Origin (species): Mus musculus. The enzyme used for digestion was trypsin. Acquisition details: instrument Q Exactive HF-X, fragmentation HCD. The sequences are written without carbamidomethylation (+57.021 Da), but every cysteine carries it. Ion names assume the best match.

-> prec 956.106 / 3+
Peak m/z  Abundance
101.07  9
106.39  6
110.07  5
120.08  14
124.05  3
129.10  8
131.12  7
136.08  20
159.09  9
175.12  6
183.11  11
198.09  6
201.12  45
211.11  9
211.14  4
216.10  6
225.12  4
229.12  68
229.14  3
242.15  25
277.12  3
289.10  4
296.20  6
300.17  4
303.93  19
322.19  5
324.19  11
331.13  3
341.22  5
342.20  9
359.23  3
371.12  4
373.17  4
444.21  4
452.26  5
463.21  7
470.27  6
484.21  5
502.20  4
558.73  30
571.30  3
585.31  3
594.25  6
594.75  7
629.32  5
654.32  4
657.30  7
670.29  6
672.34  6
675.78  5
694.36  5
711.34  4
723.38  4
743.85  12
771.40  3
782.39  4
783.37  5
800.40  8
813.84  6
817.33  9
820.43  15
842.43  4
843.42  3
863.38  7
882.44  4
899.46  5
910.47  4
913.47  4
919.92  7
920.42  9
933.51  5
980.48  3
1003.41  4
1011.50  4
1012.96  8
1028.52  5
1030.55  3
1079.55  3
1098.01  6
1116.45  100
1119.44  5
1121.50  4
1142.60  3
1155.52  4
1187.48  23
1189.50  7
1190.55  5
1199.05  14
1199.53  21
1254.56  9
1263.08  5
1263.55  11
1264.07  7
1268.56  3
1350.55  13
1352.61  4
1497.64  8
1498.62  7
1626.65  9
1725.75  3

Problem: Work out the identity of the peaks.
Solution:
Q immonium	101.07
H immonium	110.07
F immonium	120.08
Y immonium	136.08
W immonium	159.09
y1+	175.12
int QS-H2O	198.09
a2+	201.12
b2-H2O+	211.11
int QS	216.10
b2+	229.12
int IQ	242.15
int CQ	289.10
int LW	300.17
b3-H2O+	324.19
int QSD	331.13
int VIQ	341.22
b3+	342.20
int IQSD	444.21
b4-H2O+	452.26
y3+	463.21
b4+	470.27
y7++	502.20
y8++	558.73
y9++	594.25
y9++ isotope	594.75
b6-H2O+	654.32
y5+	657.30
b6+	672.34
y10++	675.78
b7-H2O+	711.34
y12++	813.84
y6+	817.33
b8+	842.43
y13++	863.38
y14++	919.92
y14++ isotope	920.42
y7+	1003.41
b9-NH3+	1011.50
y15++	1012.96
b9+	1028.52
y17++	1098.01
y8+	1116.45
y18++	1155.52
y9+	1187.48
y19-NH3++	1190.55
y19++	1199.05
y20-NH3++	1254.56
y20++	1263.08
y10+	1350.55
y11+	1497.64
y12+	1626.65
y13+	1725.75

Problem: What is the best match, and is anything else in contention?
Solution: EVIQSDGLWLVEFYAP[Oxidation]WCGHCQR, 90%

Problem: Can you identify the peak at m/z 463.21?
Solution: At m/z 463.21: y3+, corresponding to the last 3 residues (CQR), charge 1+.

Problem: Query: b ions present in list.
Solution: b2, b3, b4, b6, b8 and b9.